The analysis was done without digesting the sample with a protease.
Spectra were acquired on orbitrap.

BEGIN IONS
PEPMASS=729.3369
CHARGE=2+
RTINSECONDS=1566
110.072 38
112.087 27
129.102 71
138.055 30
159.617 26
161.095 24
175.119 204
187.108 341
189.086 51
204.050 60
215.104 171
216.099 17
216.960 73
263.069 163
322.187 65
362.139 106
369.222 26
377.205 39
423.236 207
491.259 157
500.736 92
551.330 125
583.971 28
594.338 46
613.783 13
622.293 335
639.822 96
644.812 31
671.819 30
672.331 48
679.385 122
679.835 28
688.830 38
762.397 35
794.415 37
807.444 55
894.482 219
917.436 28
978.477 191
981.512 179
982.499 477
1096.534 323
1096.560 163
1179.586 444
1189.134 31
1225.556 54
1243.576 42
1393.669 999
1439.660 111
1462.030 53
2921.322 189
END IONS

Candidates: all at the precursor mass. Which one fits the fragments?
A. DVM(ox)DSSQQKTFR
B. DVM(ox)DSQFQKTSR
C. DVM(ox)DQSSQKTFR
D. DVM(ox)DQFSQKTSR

Select A (DVM(ox)DSSQQKTFR). Matching the b and y ions to the spectrum gives 15 for A, 10 for B, 13 for C and 9 for D.

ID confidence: confident
Interpreted peaks: immonium R-NH3 (112.087), y1 (175.119), a2 (187.108), b2 (215.104), internal-SQ (216.099), internal-M(ox)D (263.069), y2 (322.187), b3 (362.139), y3 (423.236), y8^2 (491.259), y4 (551.330), y10-NH3^2 (613.783), y10^2 (622.293), y11-CH4SO^2 (639.822), y11^2 (671.819), y5 (679.385), y6 (807.444), y7 (894.482), y8 (981.512), y9 (1096.534), y10-H2O (1225.556), y10 (1243.576)